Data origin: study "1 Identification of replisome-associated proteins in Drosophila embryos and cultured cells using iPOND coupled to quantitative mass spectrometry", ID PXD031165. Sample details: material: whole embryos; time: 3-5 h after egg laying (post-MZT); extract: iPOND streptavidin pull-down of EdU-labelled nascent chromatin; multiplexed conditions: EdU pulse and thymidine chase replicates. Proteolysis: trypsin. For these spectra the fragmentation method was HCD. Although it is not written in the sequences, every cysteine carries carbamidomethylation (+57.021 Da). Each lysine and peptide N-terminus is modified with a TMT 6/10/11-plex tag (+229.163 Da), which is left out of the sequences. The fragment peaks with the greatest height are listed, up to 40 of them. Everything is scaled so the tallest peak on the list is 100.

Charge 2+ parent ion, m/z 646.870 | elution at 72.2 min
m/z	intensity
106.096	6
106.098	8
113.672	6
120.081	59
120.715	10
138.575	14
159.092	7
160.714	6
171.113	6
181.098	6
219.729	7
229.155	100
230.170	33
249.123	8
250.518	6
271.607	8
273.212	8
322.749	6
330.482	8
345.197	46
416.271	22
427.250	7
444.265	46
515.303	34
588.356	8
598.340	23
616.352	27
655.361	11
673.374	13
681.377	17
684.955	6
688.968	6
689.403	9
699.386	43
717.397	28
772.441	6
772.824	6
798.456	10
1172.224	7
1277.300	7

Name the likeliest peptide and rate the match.
DVATTVFTPL, 99%

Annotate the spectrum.
  120.08 imm F
  171.11 int(VA)
  229.16 y2
  230.17 whole tag
  249.12 int(FT)
  345.20 b1
  416.27 a2
  444.27 b2
  515.30 b3
  588.36 a4
  598.34 b4-H2O
  616.35 b4
  689.40 a5
  699.39 b5-H2O
  717.40 b5
  798.46 b6-H2O

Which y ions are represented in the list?
y2.

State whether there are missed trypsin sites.
No, none.

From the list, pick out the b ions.
b1, b2, b3, b4 and b5.

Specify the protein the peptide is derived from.
Thioredoxin reductase 1, mitochondrial (Trxr1, P91938), residues 466 to 475; number of other genes with the same peptide: 1.